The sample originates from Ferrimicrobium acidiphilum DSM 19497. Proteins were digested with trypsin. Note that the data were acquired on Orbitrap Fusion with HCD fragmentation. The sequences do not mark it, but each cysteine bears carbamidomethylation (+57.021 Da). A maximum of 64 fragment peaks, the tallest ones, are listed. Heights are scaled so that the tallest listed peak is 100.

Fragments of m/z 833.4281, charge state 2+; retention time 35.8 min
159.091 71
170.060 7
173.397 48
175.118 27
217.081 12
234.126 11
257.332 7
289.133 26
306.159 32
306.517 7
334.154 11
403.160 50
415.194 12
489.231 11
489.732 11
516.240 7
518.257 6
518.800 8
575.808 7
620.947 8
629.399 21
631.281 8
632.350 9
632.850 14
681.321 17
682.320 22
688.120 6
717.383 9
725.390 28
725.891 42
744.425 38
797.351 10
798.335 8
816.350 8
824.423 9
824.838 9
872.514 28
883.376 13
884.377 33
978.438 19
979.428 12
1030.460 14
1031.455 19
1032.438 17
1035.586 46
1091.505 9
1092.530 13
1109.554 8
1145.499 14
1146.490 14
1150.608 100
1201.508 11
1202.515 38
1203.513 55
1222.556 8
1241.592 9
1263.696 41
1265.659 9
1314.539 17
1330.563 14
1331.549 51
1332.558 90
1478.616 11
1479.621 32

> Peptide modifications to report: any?
No, there is none to report.

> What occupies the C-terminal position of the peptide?
R (arginine).

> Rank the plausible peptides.
SEWIDYKDVELLR
Probability correct: 0.99

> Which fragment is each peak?
159.091 = immonium W; 175.118 = y1+; 217.081 = b2+; 403.160 = b3+; 415.194 = int(WID); 516.240 = b4+; 575.808 = y9++; 629.399 = y5+; 631.281 = b5+; 632.350 = y10++; 681.321 = b11-NH3++; 725.390 = y11++; 725.891 = y11++ M+1; 744.425 = y6+; 824.423 = precursor-H2O++; 872.514 = y7+; 1035.586 = y8+; 1150.608 = y9+; 1263.696 = y10+

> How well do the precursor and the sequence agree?
m/z calculated: 833.4278. Resulting error: +0.4 ppm.

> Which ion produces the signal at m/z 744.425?
That peak, m/z 744.425, is y6+: the last 6 residues (DVELLR), charge 1+.

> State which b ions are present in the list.
b2, b3, b4 and b5.